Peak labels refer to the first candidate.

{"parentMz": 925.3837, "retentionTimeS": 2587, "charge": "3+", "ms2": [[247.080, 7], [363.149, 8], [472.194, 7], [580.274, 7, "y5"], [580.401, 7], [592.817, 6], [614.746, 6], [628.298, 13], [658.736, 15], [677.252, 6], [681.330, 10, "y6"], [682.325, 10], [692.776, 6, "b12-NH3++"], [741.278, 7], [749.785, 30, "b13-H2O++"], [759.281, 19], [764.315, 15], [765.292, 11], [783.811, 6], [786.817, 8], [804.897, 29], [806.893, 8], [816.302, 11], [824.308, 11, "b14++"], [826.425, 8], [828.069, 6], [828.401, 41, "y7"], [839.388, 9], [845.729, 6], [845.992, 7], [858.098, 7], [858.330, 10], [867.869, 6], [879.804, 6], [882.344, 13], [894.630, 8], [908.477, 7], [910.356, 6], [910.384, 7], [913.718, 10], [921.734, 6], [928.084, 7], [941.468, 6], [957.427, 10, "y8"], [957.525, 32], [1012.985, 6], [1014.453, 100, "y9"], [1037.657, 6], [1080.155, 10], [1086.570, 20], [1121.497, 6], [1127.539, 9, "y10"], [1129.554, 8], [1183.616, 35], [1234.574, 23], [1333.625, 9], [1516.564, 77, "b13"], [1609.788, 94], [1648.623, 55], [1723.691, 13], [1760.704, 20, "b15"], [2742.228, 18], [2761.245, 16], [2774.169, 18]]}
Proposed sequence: VTC(+57.02)YDKDEDTSSDMIGEFTC(+57.02)TTAK
Probability: 90%
Mods: carbamidomethylation on C3 and carbamidomethylation on C20 | Chemical formula: C113H176N28O47S3 | Share of listed intensity explained: 31% | Precursor neutral mass: 2773.129 Da

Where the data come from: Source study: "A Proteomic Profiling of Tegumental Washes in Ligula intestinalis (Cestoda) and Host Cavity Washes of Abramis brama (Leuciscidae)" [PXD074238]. The sample: extract: PBS wash with protease inhibitors. The protein sample was treated with trypsin for digestion. MS/MS acquired on timsTOF Pro.